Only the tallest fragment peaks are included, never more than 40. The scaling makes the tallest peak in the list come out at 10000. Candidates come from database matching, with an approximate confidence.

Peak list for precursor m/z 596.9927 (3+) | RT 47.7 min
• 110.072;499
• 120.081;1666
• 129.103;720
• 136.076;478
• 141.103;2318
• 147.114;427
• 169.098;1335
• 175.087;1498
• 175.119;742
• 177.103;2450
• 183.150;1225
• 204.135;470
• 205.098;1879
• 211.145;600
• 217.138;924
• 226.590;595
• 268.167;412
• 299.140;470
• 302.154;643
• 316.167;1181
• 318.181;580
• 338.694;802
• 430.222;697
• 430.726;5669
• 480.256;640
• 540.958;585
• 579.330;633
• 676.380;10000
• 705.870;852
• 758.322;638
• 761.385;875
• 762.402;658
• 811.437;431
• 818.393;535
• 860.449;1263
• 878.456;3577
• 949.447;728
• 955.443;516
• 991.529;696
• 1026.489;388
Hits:
1) PAPLSLALAHADIDEAGK | fairly high
Elemental formula: C79H129N21O26; Theoretical neutral mass: 1787.9418 Da; Precursor mass error: +8.1 ppm; Share of listed intensity explained: 19%; Bonds covered: 9 of 17; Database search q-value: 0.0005; Precursor neutral mass: 1787.956 Da; Specificity: one end was not made by the enzyme; Order not shown by the fragments: P1-A2, S5-L8, A11-D12, I13-A16
Matched peaks:
• 110.072;499 <imm H>
• 120.081;1666 <none>
• 129.103;720 <y1-H2O>
• 136.076;478 <none>
• 141.103;2318 <a2>
• 147.114;427 <y1>
• 169.098;1335 <b2>
• 175.087;1498 <none>
• 175.119;742 <none>
• 177.103;2450 <none>
• 183.150;1225 <none>
• 204.135;470 <y2>
• 205.098;1879 <none>
• 211.145;600 <none>
• 217.138;924 <none>
• 226.590;595 <none>
• 268.167;412 <none>
• 299.140;470 <none>
• 302.154;643 <none>
• 316.167;1181 <none>
• 318.181;580 <none>
• 338.694;802 <none>
• 430.222;697 <none>
• 430.726;5669 <none>
• 480.256;640 <none>
• 540.958;585 <y16 3+>
• 579.330;633 <b12 2+>
• 676.380;10000 <none>
• 705.870;852 <y14 2+>
• 758.322;638 <none>
• 761.385;875 <none>
• 762.402;658 <y15 2+>
• 811.437;431 <none>
• 818.393;535 <y8>
• 860.449;1263 <none>
• 878.456;3577 <none>
• 949.447;728 <none>
• 955.443;516 <y9>
• 991.529;696 <none>
• 1026.489;388 <y10>

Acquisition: Organism(s): Arabidopsis thaliana. Sample conditions: strain: Col-0; genotype: wild type; treatment: 15N metabolic labelling. Peptides were generated by digestion with trypsin. The peptide ions were fragmented by HCD; the mass spectrometer was Orbitrap Exploris 240.